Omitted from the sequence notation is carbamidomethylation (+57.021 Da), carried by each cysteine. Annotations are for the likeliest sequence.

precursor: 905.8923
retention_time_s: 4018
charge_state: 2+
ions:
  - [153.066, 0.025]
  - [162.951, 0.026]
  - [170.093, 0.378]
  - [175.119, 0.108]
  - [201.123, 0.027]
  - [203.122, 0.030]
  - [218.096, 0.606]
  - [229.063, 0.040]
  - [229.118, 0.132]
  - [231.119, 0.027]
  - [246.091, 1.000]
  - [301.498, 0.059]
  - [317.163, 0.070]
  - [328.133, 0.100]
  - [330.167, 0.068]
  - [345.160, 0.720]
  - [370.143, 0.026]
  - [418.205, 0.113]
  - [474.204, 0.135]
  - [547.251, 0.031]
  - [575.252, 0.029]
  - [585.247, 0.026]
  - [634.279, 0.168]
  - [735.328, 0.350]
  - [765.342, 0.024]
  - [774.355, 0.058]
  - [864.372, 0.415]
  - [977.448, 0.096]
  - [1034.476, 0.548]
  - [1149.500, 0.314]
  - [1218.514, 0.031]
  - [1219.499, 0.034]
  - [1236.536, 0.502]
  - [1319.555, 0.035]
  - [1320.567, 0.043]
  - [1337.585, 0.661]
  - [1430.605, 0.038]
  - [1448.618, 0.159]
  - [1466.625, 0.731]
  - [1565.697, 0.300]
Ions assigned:
ion	m/z
y1	175.119
y3	418.205
y4	547.251
y5	634.279
y6	735.328
y7	864.372
y8	977.448
y9	1034.476
y10	1149.500
y11	1236.536
y12	1337.585
y13	1466.625
y14	1565.697
b2	246.091
b3	345.160
b4	474.204
b5	575.252
y11-17	1219.499
y12-17	1320.567
y13-18	1448.618
b2-17	229.063
b3-17	328.133
a2	218.096
a3	317.163
internal-VE-28	201.123
internal-MV-28	203.122
internal-VE	229.118
internal-MV	231.119
internal-VET	330.167
Match: NMVETSDGLETSENER - almost certain
Modifications: none | Share of listed intensity explained: 91% | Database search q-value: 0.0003

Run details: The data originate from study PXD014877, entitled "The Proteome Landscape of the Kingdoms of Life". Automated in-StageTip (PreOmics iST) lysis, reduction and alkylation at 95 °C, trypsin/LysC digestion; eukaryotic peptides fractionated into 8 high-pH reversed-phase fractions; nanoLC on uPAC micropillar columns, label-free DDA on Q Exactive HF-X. The sample: organism: Gallus gallus; fraction: high-pH fraction 7. Digestion was done with trypsin. Fragmentation technique: HCD.